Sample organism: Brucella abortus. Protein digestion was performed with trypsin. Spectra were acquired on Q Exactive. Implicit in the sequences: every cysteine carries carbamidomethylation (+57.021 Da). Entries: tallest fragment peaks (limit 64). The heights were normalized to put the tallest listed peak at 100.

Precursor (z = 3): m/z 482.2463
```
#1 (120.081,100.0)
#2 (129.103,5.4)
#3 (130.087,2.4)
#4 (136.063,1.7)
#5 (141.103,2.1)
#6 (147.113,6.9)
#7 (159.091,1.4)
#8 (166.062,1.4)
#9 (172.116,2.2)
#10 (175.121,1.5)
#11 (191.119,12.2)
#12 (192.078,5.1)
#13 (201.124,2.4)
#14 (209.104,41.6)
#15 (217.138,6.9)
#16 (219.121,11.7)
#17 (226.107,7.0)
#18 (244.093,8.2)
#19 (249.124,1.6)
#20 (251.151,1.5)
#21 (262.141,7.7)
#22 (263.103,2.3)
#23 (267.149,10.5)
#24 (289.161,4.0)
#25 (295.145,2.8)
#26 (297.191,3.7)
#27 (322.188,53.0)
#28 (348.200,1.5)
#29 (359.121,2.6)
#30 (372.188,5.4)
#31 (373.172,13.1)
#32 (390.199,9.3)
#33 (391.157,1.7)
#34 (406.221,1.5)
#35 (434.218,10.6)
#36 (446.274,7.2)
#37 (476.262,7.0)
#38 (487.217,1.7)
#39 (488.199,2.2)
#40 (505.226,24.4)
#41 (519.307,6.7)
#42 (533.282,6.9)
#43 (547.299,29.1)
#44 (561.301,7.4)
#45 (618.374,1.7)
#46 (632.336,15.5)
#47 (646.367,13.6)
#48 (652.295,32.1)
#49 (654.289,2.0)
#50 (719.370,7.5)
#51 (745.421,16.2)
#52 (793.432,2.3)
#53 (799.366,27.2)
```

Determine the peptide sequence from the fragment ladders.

The precursor appears at m/z 482.2463 with charge 3+; its neutral mass is 1443.717 Da.

The y series is read from the C-terminus and starts from water plus a proton (19.018):
y1 147.113: +128.095 = K
y2 262.141: +115.028 = D
y3 390.199: +128.058 = Q
y4 505.226: +115.027 = D
y5 652.295: +147.069 = F
y6 799.366: +147.071 = F
From the end of the y ladder to the whole peptide (MH+): 645.36 = a gap that this step does not resolve

b ions read from the N-terminal end; the starting point is a proton (1.007):
b2 209.104: +208.097 = a gap, perhaps A + H
b3 322.188: +113.084 = L/I
b5 476.262: +154.074 = a gap, perhaps G + P
b6 547.299: +71.037 = A
b7 646.367: +99.068 = V
b8 793.432: +147.065 = F

These singly charged ions give only part of the sequence: (208.097 Da)L(154.074 Da)AVFFDQDK. L is written for L/I.

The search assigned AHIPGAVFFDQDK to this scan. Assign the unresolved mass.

AH weighs 208.096, for the gap of 208.097.
PG weighs 154.074, for the gap of 154.074.
The peptide's calculated mass is 1443.715 Da.

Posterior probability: 99%
Identified fragments: 120.08: imm F | 129.10: y1-H2O | 130.09: y1-NH3 | 147.11: y1 | 209.10: b2 | 244.09: internal DQ | 251.15: internal HI | 262.14: y2 | 263.10: internal FD | 267.15: internal FF-CO | 295.15: internal FF | 322.19: b3 | 359.12: internal DQD | 372.19: y3-H2O | 373.17: y3-NH3 | 390.20: y3 | 476.26: b5 | 487.22: y4-H2O | 488.20: y4-NH3 | 505.23: y4 | 519.31: a6 | 547.30: b6 | 618.37: a7 | 646.37: b7 | 652.30: y5 | 793.43: b8 | 799.37: y6
Probably co-isolated: AFLADALSR/2 at m/z 482.27, with 175.12: y1 | 446.27: y4 | 561.30: y5 | 632.34: y6 | 745.42: y7